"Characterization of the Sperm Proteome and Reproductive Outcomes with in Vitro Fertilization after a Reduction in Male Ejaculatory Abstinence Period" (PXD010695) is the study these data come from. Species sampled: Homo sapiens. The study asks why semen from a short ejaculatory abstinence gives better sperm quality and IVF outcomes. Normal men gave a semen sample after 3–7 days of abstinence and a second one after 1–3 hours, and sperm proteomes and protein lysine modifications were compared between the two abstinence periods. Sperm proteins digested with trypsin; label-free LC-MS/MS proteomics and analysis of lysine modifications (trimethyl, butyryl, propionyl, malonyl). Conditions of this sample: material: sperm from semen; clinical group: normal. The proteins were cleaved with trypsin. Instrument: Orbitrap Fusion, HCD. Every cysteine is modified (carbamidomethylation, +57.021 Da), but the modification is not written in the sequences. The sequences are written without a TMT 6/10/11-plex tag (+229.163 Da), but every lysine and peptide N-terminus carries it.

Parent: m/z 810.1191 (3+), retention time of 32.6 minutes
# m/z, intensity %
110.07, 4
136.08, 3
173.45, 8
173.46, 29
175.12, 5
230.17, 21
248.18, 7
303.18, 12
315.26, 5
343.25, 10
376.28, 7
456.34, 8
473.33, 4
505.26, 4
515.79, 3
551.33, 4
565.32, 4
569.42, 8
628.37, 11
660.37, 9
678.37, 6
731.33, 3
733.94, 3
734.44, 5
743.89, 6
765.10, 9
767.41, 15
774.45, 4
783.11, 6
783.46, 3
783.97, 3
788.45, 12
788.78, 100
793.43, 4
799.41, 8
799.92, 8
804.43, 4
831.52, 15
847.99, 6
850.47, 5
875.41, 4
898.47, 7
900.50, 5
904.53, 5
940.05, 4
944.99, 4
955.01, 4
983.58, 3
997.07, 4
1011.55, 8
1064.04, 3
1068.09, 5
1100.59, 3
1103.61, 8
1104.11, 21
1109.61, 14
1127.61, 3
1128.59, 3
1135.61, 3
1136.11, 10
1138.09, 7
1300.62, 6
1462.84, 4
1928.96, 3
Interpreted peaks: 175.12: y1; 660.37: y9++; 799.41: y11++; 343.25: b1; 456.34: b2; 569.42: b3; 831.52: b5; 1109.61: b7; 733.94: b8++; 783.46: b9++; 847.99: b10++; 904.53: b11++; 940.05: b12++; 997.07: b13++; 1127.61: b15++; 898.47: y8-CH4SO; 628.37: y9-CH4SO++; 767.41: y11-CH4SO++; 315.26: a1; 788.78: prec-CH4SO+++; 804.43: prec-NH3+++; 136.08: Imm-Y; 230.17: tag ion; 734.44: b8++ isotope; 799.92: y11++ isotope
Best candidate: LLLFDYDKVELANM[Oxidation]NR
Conf.: 99%
Competing matches: nothing close
Modified residues: oxidation on M14
Elemental formula: C104[13C]8H180N24[15N]2O31S
Calculated monoisotopic mass: 2427.3238 Da
Precursor error: +4.8 ppm
Intensity explained: 53%
Order not shown by the fragments: F4-D5, Y6-D7, M14-N15